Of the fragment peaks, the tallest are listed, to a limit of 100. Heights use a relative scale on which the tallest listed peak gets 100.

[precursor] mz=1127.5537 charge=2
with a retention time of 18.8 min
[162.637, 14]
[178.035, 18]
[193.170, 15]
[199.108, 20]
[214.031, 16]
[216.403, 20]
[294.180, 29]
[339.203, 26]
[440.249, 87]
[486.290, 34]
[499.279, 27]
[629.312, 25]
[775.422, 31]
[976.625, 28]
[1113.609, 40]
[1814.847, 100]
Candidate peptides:
* TPLQPENC(+57.02)SNPGAITTSPEIK, probable
Molecular formula: C95H156N26O35S
Theoretical neutral mass: 2253.0947 Da
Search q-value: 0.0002
Protein: Outer membrane protein assembly factor BamA (bamA, A0A3N5CK38)
Residues: 630-650
Precursor neutral mass: 2253.093 Da
Peak assignments: y17 1814.847 | b4 440.249 | y11 1113.609 | y4 486.290 | y7 775.422 | b3-H2O 294.180 | internal PLQ 339.203 | b2 199.108

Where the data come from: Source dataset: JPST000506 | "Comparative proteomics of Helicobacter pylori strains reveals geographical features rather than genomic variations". Proteolysis: trypsin.